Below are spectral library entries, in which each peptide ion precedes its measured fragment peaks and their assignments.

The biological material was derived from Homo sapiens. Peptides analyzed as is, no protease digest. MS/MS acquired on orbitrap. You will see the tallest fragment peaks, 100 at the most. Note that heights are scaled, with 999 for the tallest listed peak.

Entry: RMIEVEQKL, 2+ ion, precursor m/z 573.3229
84.044	79	E-H2O immonium
84.081	324	K-NH3 immonium
86.097	146	L/I immonium
87.056	13	?
101.072	96	Q immonium
101.108	15	K immonium
102.056	85	E immonium
110.072	68	?
112.088	14	R-NH3 immonium
115.087	15	?
120.081	48	?
129.067	28	?
129.103	999	?
130.087	11	?
132.103	28	y1
136.076	43	?
140.082	14	?
147.077	10	?
147.113	28	?
157.109	30	?
157.133	31	?
166.087	15	?
171.113	21	?
181.098	15	?
185.166	18	?
197.165	13	?
199.109	18	?
201.124	11	internal-EV-CO
213.160	16	?
213.693	32	?
222.125	29	?
229.120	22	internal-EV
239.151	113	?
240.100	26	internal-EQ-H2O
240.135	293	?
242.151	17	?
242.188	14	y2-H2O
243.134	20	internal-IE
243.170	32	y2-NH3
257.163	35	internal-QK
258.110	24	internal-EQ
258.145	15	?
260.197	232	y2
271.123	13	b2-NH3
288.149	16	b2
315.175	12	b5^2
351.167	83	?
357.181	13	internal-VEQ
369.179	57	?
370.247	56	y3-H2O
371.231	82	y3-NH3
373.241	29	a3
378.735	15	?
379.699	19	b6^2
385.221	12	?
388.257	38	y3
401.232	57	b3
499.276	32	?
502.283	20	a4
508.266	14	?
513.253	20	b4-NH3
516.283	14	?
516.784	139	?
517.304	14	y4
530.277	320	b4
541.816	13	?
545.307	11	?
546.803	21	?
550.320	19	?
556.292	33	?
564.315	89	p-H2O^2
564.803	222	p-NH3^2
601.351	108	a5
612.322	19	b5-NH3
614.371	11	?
616.370	11	y5
629.346	382	b5
641.368	10	?
642.356	12	?
646.379	13	?
714.386	11	?
730.392	178	a6
741.362	46	b6-NH3
758.390	877	b6
763.451	22	?
775.414	51	?
799.487	17	?
840.442	23	?
858.451	260	a7
868.439	24	b7-H2O
869.422	35	b7-NH3
886.446	697	b7
887.431	20	?
903.470	74	?
946.556	32	?
1014.548	35	b8
1015.539	18	?
1047.602	31	?
1086.677	15	?
1109.612	109	?
Confidence in the match: 0.99

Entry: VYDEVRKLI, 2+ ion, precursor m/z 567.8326
84.045	61	E-H2O immonium
84.081	514	K-NH3 immonium
86.097	485	L/I immonium
101.072	44	?
101.108	28	K immonium
102.056	31	E immonium
110.072	122	?
120.082	98	?
128.108	40	?
129.103	533	?
132.102	172	y1
136.076	765	Y immonium
157.098	83	?
166.086	20	?
173.129	28	?
185.093	50	?
187.109	23	?
187.145	105	?
195.113	30	?
197.129	48	?
197.165	32	?
199.181	28	?
213.361	55	?
215.139	44	?
226.120	21	?
231.150	33	?
231.172	20	?
233.165	19	?
235.145	608	a2
239.149	21	?
242.150	22	?
243.135	172	?
244.131	28	?
245.077	27	internal-DE
245.187	34	y2
251.104	21	internal-YD-CO
259.143	20	?
263.140	100	b2
276.172	37	?
279.098	39	internal-YD
344.147	21	internal-DEV
370.246	24	y6-H2O^2
373.283	20	y3
378.168	35	b3
379.250	28	y6^2
389.255	23	?
436.766	72	y7^2
438.749	23	?
452.752	57	?
461.755	34	?
485.273	55	?
488.285	98	?
493.280	53	b8-H2O^2
495.300	20	?
502.284	95	b8^2
504.282	40	?
507.208	31	b4
511.296	56	?
518.298	254	y8^2
521.311	19	?
529.383	53	y4
558.825	29	p-H2O^2
559.311	19	?
614.319	67	?
626.400	21	?
628.344	73	?
628.451	224	y5
632.353	40	?
710.388	20	?
713.430	27	?
725.376	22	?
727.406	32	?
739.488	31	y6-H2O
741.421	73	?
743.415	57	?
745.420	90	?
757.496	255	y6
759.434	67	?
760.422	26	?
774.387	22	?
791.411	68	?
854.506	31	y7-H2O
855.485	38	?
858.487	33	?
859.438	23	?
863.477	25	?
867.416	27	?
872.522	999	y7
875.444	56	?
885.428	103	?
890.479	99	b7
903.431	48	?
904.444	107	?
922.496	26	?
931.487	20	?
949.507	45	?
975.519	45	?
1003.515	19	?
1006.557	22	?
1035.587	279	y8
Confidence in the match: 0.99

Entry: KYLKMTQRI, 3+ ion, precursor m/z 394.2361
84.045	31	Q-NH3 immonium
84.081	999	K-NH3 immonium
85.065	24	?
86.097	130	L/I immonium
101.072	10	Q immonium
101.108	12	a1
102.092	10	?
104.053	82	M immonium
110.072	57	?
112.077	12	?
129.103	592	?
132.103	11	y1
136.076	251	Y immonium
175.120	14	?
197.166	23	?
223.157	25	?
230.114	11	internal-TQ
239.155	20	?
242.187	57	internal-LK
243.155	16	?
247.145	58	?
249.161	186	internal-YL-CO
251.151	21	?
271.177	12	y2-NH3
275.140	65	b2-NH3
277.156	36	internal-YL
288.203	22	y2
292.166	14	b2
294.697	12	?
303.179	27	?
346.225	13	?
350.865	93	?
356.541	24	?
360.899	12	?
373.229	10	internal-LKM
379.722	33	y6-H2O^2
386.215	14	internal-TQR
387.241	19	b3-H2O
388.226	44	p-H2O^3
388.559	89	p-NH3^3
388.727	180	y6^2
399.236	16	y3-NH3
404.226	73	?
405.253	37	b3
416.262	107	y3
460.292	16	?
470.260	72	?
475.244	12	?
491.235	15	?
499.300	16	y4-H2O
517.312	299	y4
517.798	20	y8-H2O^2
518.300	41	?
531.792	11	?
533.350	15	b4
535.267	64	?
536.290	35	internal-YLKM
571.362	44	?
619.365	18	?
629.348	32	?
630.341	34	y5-H2O
647.360	28	b5-NH3
648.351	392	y5
658.333	16	?
663.361	98	?
758.433	20	y6-H2O
759.424	85	y6-NH3
776.443	244	y6
871.523	18	y7-H2O
889.531	137	y7
921.494	28	?
1017.562	12	?
1032.568	53	b8-NH3
1049.577	27	?
1052.595	178	y8
1145.652	51	?
1164.668	40	?
Confidence in the match: 0.99